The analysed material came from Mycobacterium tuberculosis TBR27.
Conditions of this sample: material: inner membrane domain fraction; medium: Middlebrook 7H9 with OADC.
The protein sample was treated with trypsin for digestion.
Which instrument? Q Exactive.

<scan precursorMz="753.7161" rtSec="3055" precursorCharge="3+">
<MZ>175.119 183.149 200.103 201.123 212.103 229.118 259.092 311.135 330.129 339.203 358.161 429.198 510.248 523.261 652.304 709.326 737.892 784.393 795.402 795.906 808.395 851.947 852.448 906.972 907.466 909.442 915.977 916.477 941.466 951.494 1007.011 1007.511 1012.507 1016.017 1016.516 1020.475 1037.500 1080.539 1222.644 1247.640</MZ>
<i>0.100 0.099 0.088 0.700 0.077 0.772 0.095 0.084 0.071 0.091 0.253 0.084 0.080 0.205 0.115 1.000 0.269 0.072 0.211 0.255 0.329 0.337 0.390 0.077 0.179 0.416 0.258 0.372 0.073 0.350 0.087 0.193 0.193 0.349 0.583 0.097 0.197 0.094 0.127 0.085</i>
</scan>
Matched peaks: 175.119 is y1, 523.261 is y4, 652.304 is y5, 709.326 is y6, 808.395 is y7, 909.442 is y8, 1037.500 is y9, 1247.640 is y11, 737.892 is y13(2+), 795.402 is y14(2+), 851.947 is y15(2+), 915.977 is y16(2+), 951.494 is y17(2+), 1016.017 is y18(2+), 1080.539 is y19(2+), 229.118 is b2, 358.161 is b3, 429.198 is b4, 941.466 is b8, 1012.507 is b9, 1222.644 is b11, 1020.475 is y9-NH3, 510.248 is y9-H2O(2+), 906.972 is y16-H2O(2+), 907.466 is y16-NH3(2+), 1007.011 is y18-H2O(2+), 1007.511 is y18-NH3(2+), 795.906 is b15-NH3(2+), 201.123 is a2, 200.103 is internal AQ, 259.092 is internal EE, 330.129 is internal EEA, 339.203 is internal PIQ, 852.448 is y15(2+) isotope, 916.477 is y16(2+) isotope, 1016.516 is y18(2+) isotope
Peptide call: VEEAQLDRAPIQTVGENFSR (0.99)
Modified residues: none | Elemental formula: C96H155N29O34 | Theoretical neutral mass: 2258.1291 Da | Mass error: -1.2 ppm | Explained intensity: 97% | Bonds covered: 16 of 19 | From protein: Manganese-exporting P-type ATPase (ctpC, P9WPT5) | Position in protein: 314-333 | Protein's organism: Mycobacterium tuberculosis | Precursor neutral mass: 2258.126 Da | Order not shown by the fragments: P10-I11, N17-S19